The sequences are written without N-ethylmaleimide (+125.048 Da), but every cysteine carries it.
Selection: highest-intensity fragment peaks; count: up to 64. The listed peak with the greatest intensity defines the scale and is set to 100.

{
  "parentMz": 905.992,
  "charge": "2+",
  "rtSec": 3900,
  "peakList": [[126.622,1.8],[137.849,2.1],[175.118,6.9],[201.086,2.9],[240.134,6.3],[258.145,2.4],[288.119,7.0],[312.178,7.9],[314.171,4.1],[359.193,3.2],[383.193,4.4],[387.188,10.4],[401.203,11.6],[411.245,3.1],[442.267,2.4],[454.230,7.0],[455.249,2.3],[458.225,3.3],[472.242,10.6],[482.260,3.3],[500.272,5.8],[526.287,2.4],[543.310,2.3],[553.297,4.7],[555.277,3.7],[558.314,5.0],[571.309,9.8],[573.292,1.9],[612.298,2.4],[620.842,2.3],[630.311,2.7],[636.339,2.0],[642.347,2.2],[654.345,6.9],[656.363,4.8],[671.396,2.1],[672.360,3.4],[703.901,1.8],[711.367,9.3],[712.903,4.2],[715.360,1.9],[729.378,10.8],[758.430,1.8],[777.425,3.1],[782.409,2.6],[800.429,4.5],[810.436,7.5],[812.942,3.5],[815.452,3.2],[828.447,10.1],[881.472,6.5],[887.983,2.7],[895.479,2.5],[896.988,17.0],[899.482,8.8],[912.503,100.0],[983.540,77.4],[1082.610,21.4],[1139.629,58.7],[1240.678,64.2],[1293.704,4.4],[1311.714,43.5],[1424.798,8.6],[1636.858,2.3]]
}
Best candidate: VSAELATGVAPGSIFVHR
ID confidence: 99%
Calculated monoisotopic mass: 1809.9737 Da
Explained intensity: 90%
Precursor neutral mass: 1809.969 Da
Peak identities: y1 at 175.118, internal AE at 201.086, b3-H2O at 240.134, b3 at 258.145, internal SAE at 288.119, y2 at 312.178, internal AEL at 314.171, a4 at 359.193, b4 at 387.188, internal SAEL at 401.203, y3 at 411.245, b5-H2O at 482.260, b5 at 500.272, a6 at 543.310, b6-H2O at 553.297, y4 at 558.314, b6 at 571.309, y12++ at 620.842, b7-H2O at 654.345, y13++ at 656.363, y5 at 671.396, b7 at 672.360, y14-H2O++ at 703.901, b8-H2O at 711.367, y14++ at 712.903, b8 at 729.378, y6 at 758.430, y15++ at 777.425, b9-H2O at 810.436, y16++ at 812.942, y7 at 815.452, b9 at 828.447, b10-H2O at 881.472, y8-NH3 at 895.479, precursor-H2O++ at 896.988, b10 at 899.482, y8 at 912.503, y9 at 983.540, y10 at 1082.610, y11 at 1139.629, y12 at 1240.678, y13-H2O at 1293.704, y13 at 1311.714, y14 at 1424.798, b17 at 1636.858

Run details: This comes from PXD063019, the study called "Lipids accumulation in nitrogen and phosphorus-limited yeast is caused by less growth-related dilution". Species in the dataset: Yarrowia lipolytica and Rhodotorula toruloides. The proteins were cleaved with trypsin. Method used for fragmentation: HCD.